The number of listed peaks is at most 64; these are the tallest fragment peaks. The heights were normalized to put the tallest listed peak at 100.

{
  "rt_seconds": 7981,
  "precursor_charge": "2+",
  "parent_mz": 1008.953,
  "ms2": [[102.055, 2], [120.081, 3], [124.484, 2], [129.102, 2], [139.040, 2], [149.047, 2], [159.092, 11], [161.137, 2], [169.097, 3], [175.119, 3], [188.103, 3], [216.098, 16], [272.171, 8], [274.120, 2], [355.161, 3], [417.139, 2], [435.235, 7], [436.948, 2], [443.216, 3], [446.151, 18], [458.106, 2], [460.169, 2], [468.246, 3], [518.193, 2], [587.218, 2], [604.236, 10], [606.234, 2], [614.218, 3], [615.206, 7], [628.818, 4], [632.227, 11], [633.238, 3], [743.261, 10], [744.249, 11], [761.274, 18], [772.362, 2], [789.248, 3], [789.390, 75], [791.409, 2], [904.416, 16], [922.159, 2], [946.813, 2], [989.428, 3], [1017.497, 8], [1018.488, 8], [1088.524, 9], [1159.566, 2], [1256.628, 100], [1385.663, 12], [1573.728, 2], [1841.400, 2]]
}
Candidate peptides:
1. NTDDWEPAALDPQEYPR, 99%
Modifications: none; Chemical formula: C88H125N23O32; Calculated mass: 2015.8861 Da; Intensity explained: 87%; Bond coverage: 12 of 16; Taxon: Homo sapiens; Precursor neutral mass: 2015.891 Da
Peak assignments: immonium E (102.055), immonium W (159.092), int. PA (169.097), y1+ (175.119), a2+ (188.103), b2+ (216.098), y2+ (272.171), int. PQE (355.161), int. DDW (417.139), y3+ (435.235), b4+ (446.151), int. PAALD (468.246), a5+ (604.236), b5-H2O+ (614.218), b5-NH3+ (615.206), y11++ (628.818), b5+ (632.227), b6-H2O+ (743.261), b6-NH3+ (744.249), b6+ (761.274), y6-NH3+ (772.362), y6+ (789.390), y7+ (904.416), y8+ (1017.497), y9+ (1088.524), y10+ (1159.566), y11+ (1256.628), y12+ (1385.663)

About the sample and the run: The biological source of the sample is Homo sapiens. Protein digestion was performed with trypsin. Dissociation method: HCD.